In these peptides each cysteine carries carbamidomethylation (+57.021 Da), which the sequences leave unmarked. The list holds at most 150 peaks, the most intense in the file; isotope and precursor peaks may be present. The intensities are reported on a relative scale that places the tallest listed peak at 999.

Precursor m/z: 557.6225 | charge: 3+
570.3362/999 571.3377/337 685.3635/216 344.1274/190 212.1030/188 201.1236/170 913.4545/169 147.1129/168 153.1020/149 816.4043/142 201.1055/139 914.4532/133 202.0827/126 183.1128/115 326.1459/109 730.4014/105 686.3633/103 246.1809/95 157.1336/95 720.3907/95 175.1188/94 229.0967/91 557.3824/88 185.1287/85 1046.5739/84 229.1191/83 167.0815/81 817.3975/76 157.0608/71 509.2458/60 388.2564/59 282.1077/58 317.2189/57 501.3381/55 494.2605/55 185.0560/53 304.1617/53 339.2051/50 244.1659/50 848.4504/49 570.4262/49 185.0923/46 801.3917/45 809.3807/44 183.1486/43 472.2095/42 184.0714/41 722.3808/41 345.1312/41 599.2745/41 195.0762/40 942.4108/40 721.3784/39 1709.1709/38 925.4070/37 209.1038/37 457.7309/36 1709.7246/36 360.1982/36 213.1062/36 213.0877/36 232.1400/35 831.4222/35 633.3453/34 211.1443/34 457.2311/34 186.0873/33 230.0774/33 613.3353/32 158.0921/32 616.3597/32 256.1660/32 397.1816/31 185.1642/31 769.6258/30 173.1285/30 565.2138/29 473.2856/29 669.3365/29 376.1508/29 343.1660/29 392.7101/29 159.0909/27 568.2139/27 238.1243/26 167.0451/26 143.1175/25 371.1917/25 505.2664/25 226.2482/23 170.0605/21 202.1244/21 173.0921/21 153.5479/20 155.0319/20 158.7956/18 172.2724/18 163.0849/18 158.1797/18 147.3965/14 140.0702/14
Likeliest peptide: IDPNNAGMKNDLAAVK
Est. probability: 0.90
Mods: none
Chemical formula: C70H119N21O24S
Share of listed intensity explained: 13%
Cleavages seen: 9 of 15
Protein: Heat shock protein sti1 (MMYC01_203500, A0A175W6P7)
Protein positions: 101-116
Taxon: Madurella mycetomatis
Neutral mass: 1669.846 Da
Residues whose order the peaks leave open: I1-D2, P3-A6, G7-K9
Annotation:
y1: 147.11
a2: 201.12
a2 M+1: 202.12
b2: 229.12
y2: 246.18
y3: 317.22
y4: 388.26
y5: 501.34
y6: 616.36
y7: 730.40
y10: 1046.57

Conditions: The sample under study is from Madurella mycetomatis. Conditions of this sample: strain: MM55; material: mycelia; treatment: iron limitation; time: 7 days; medium: iron-deplete yeast nitrogen base with glucose and glutamine, pH 6.5; extract: SDS lysate, FASP tryptic digest. Protein cleavage by trypsin. How were the spectra acquired? On Q Exactive, using HCD.